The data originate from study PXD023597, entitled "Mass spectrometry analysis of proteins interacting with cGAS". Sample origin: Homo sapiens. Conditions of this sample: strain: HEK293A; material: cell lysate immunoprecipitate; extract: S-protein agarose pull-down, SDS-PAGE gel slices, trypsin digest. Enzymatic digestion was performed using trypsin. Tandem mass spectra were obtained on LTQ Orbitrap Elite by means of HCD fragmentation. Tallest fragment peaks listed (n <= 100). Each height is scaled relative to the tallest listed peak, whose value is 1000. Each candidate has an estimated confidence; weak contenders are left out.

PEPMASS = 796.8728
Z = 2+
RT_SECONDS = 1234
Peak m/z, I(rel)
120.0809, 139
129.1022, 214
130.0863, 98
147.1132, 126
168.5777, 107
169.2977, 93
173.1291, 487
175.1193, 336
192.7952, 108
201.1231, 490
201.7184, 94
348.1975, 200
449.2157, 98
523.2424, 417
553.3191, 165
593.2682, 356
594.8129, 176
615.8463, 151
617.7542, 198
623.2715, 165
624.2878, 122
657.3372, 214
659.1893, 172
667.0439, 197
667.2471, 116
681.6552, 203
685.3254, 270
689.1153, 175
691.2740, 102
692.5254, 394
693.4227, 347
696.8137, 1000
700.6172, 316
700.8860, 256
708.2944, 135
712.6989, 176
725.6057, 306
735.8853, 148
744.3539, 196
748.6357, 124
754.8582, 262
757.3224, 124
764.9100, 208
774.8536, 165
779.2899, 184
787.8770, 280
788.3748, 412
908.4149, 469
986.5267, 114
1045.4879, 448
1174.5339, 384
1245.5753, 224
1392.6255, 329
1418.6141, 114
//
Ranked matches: unidentified